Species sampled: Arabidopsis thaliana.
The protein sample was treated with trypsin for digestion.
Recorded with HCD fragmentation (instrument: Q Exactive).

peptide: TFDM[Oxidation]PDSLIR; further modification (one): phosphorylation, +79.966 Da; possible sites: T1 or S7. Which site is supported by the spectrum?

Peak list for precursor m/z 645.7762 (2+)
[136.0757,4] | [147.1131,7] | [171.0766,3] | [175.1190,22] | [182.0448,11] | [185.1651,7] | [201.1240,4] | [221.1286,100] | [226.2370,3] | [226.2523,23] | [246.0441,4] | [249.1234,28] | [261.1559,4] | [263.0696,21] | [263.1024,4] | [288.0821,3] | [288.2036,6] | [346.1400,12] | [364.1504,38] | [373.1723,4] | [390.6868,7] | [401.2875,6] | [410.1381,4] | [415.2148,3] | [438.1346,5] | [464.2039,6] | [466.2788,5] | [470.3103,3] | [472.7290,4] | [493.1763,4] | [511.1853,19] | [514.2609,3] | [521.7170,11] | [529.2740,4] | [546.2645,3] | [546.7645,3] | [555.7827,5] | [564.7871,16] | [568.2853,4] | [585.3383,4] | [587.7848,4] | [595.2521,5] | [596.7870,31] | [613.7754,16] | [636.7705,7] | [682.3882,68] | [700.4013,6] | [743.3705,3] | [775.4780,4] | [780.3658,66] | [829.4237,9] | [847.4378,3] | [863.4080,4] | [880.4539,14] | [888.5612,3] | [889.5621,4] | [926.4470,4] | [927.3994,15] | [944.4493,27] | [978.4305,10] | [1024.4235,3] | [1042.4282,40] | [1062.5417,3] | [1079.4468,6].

It sits on S7: TFDM[Oxidation]PDS[Phospho]LIR. Supporting ion data: b3 at 364.1504, y6 at 780.3658 and y8 at 1042.4282. Fit: S7, not T1.

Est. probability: 0.99
Peak annotations:
y1 175.1190
a2 221.1286
b2 249.1234
int. DM[Oxidation] 263.0696
int. FD 263.1024
y2 288.2036
b3-H2O 346.1400
b3 364.1504
y6²⁺ 390.6868
y3 401.2875
int. FDM[Oxidation] 410.1381
y7-H3PO4²⁺ 415.2148
y7²⁺ 464.2039
y4-H3PO4 470.3103
y8-H3PO4²⁺ 472.7290
b4-H2O 493.1763
b4 511.1853
y8²⁺ 521.7170
y9-H3PO4²⁺ 546.2645
y9-H3PO4²⁺ M+1 546.7645
y4 568.2853
y5-H3PO4 585.3383
y9²⁺ 595.2521
precursor-H3PO4²⁺ 596.7870
precursor-CH4SO²⁺ 613.7754
precursor-H2O²⁺ 636.7705
y6-H3PO4 682.3882
y6 780.3658
y7-H3PO4 829.4237
y7-CH4SO 863.4080
y7 927.3994
y8-H3PO4 944.4493
y8-CH4SO 978.4305
y8-H2O 1024.4235
y8 1042.4282